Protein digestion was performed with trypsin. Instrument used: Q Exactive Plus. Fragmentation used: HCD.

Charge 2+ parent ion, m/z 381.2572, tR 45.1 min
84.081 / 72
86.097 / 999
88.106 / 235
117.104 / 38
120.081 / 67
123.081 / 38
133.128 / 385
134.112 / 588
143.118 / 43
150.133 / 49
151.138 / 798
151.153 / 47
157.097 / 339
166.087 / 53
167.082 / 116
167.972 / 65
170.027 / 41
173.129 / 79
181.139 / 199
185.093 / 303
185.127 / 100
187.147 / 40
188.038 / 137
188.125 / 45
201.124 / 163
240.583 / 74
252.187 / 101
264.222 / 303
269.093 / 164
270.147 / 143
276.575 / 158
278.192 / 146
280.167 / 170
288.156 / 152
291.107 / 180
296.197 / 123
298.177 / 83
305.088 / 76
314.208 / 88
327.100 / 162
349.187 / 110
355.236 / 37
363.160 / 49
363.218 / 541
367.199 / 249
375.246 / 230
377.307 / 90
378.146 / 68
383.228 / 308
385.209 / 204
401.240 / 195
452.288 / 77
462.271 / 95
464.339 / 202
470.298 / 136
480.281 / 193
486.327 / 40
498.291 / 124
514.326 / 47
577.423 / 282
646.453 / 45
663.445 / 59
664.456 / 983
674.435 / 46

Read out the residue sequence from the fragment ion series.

Precursor m/z = 381.2572, charge = 2+, neutral mass = 760.500 Da.

y ions: C-terminus first, starting mass water plus a proton (19.018):
y1 151.138: +132.120 = K(+4.03)
y2 264.222: +113.084 = L/I
y3 377.307: +113.085 = L/I
The whole peptide (MH+) lies 384.20 above the last y ion, matching a gap (residues unknown)

b series, N-terminal residue first, counted from a proton (1.007):
b2 201.124: +200.117 = a gap that may be L/I + S, or T + V (this step gives no order)
b3 288.156: +87.032 = S
b4 385.209: +97.053 = P
b5 498.291: +113.082 = L/I
Taking water and the last b ion from MH+ leaves 245.21 = a gap (residues unknown)

Sequence with mass gaps: [gap 200.117]SPLLK[+4.0251]. Leu and Ile weigh the same, so both are written L.

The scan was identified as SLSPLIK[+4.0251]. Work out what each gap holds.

200.117 = SL (calculated 200.116)
Total: 760.500 Da calculated, 760.500 Da from the precursor.

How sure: confident, 98%
Matched peaks: 151.138 = y(1), 264.222 = y(2), 377.307 = y(3), 201.124 = b(2), 288.156 = b(3), 385.209 = b(4), 498.291 = b(5), 133.128 = y(1)-H2O, 134.112 = y(1)-NH3, 270.147 = b(3)-H2O, 367.199 = b(4)-H2O, 480.281 = b(5)-H2O, 173.129 = a(2), 470.298 = a(5), 280.167 = internal LSP-H2O, 298.177 = internal LSP, 86.097 = immonium L/I